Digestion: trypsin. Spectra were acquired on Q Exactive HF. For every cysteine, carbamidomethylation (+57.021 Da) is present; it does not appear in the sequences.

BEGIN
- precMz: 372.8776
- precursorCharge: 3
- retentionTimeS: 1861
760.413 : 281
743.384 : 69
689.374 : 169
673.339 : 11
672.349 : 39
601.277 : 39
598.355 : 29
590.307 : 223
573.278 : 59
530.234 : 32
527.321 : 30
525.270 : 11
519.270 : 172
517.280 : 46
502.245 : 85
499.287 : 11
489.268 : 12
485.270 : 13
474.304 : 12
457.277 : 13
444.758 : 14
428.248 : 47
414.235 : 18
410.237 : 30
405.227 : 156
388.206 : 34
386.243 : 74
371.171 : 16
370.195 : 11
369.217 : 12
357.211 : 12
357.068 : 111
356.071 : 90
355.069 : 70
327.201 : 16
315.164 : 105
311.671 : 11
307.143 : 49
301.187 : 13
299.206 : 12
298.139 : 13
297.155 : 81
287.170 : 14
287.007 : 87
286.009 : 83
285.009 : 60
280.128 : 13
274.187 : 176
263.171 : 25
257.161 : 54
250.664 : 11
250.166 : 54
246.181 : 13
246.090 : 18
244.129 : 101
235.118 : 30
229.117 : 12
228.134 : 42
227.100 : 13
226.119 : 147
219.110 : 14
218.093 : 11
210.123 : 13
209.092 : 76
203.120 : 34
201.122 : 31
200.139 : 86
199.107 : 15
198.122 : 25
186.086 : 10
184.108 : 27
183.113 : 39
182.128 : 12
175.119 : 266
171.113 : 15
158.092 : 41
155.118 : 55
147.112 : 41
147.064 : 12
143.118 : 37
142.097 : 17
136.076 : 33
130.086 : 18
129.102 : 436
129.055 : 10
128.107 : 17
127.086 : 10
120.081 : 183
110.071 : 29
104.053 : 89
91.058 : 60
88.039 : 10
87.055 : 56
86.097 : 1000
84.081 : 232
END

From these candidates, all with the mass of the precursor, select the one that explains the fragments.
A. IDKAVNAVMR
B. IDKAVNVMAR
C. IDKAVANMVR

Answer: C

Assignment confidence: 99%
Fragment matches: 84.081 (imm. K-NH3), 86.097 (imm. L/I), 87.055 (imm. N), 88.039 (imm. D), 104.053 (imm. M), 143.118 (int(AV-CO)), 158.092 (y1-NH3), 171.113 (int(AV)), 175.119 (y1), 186.086 (int(AN)), 200.139 (int(KA)), 201.122 (a2), 203.120 (y3++), 229.117 (b2), 244.129 (int(DK)), 246.090 (int(NM)), 257.161 (y2-NH3), 274.187 (y2), 299.206 (int(KAV)), 315.164 (int(DKA)), 357.211 (b3), 405.227 (y3), 410.237 (b4-H2O), 414.235 (int(DKAV)), 428.248 (b4), 444.758 (y8++), 502.245 (y4-NH3), 519.270 (y4), 527.321 (b5), 573.278 (y5-NH3), 590.307 (y5), 598.355 (b6), 672.349 (y6-NH3), 689.374 (y6), 743.384 (y7-NH3), 760.413 (y7)